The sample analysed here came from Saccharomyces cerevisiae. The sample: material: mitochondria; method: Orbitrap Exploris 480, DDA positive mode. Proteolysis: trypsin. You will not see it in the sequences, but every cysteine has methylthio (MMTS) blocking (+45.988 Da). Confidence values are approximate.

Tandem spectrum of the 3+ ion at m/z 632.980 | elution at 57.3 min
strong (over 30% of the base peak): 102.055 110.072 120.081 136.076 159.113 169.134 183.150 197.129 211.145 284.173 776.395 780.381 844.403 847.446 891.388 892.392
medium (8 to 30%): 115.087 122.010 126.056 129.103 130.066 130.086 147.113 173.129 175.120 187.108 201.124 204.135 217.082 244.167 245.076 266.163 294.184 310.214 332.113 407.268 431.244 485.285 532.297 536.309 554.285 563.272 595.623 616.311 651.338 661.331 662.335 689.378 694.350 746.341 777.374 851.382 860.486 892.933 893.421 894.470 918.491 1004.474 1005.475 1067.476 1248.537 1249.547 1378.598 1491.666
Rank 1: LPPVLEDEIDDETFHK
ID confidence: confident, 99%
Competing matches: none
PTMs: none | Elemental formula: C85H129N19O30 | Calculated mass: 1895.9153 Da | Explained intensity: 40% | Cleavages seen: 9 of 15 | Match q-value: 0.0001 | Organism: Saccharomyces cerevisiae | Neutral mass: 1895.918 Da
Peaks accounted for:
imm(E): 102.055
imm(H): 110.072
imm(F): 120.081
y1-H2O: 129.103
y1-NH3: 130.086
y1: 147.113
a2: 183.150
b2: 211.145
y2-H2O: 266.163
y2: 284.173
int PPV: 294.184
int PVL: 310.214
b4: 407.268
y3: 431.244
int PPVLE: 536.309
int PVLED: 554.285
int PPVLED: 651.338
y5: 661.331
y7: 891.388
y7 iso1: 892.392
y8: 1004.474
y8 iso1: 1005.475
y10: 1248.537